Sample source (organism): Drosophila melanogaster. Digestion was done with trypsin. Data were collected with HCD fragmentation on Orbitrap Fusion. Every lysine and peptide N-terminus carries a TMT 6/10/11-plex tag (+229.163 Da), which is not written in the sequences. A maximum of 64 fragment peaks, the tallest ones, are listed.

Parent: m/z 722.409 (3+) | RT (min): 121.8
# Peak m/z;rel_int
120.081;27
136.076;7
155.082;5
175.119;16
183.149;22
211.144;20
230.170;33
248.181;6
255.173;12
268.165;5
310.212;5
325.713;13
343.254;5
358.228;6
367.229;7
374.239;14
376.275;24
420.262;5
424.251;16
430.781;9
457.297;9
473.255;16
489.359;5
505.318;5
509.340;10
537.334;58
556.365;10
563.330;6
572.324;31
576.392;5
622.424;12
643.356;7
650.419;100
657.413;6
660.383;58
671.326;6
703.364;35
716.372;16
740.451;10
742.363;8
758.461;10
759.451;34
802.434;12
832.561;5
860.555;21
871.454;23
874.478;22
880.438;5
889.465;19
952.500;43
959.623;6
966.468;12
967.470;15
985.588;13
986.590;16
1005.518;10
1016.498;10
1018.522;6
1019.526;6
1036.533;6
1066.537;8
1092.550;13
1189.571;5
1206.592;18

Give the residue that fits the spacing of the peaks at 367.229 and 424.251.
The gap equals 57.022 and corresponds to glycine (G), which has a residue mass of 57.021.

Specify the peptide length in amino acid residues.
Residues: 18.

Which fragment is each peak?
b4 650.419
y6 660.383
b3 537.334
y7 759.451
cleaved tag 230.170
imm F 120.081
y8 874.478
int(IP-CO) 183.149
b6 860.555
int(IP) 211.144
y11 1206.592
y1 175.119
b2 424.251
b5^2 374.239
b4^2 325.713
y10 1092.550
a4 622.424
y9 1005.518
a3 509.340
b6^2 430.781
y6-NH3 643.356
b1 367.229
b7 959.623
y5 563.330
int(PLV) 310.212
a6 832.561
int(PGI) 268.165
int(PG) 155.082
y11-NH3 1189.571

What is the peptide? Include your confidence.
#1 HGLIPLVNSMDVPGIFAR	almost certain

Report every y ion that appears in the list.
y1, y5, y6, y7, y8, y9, y10 and y11.

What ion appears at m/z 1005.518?
The peak at m/z 1005.518 belongs to y9, i.e. the last 9 residues (MDVPGIFAR), charge 1+.

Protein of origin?
Glutamyl-tRNA(Gln) amidotransferase subunit A, mitochondrial (GatA, Q9VE09), residues 207 to 224.

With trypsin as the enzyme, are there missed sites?
Zero.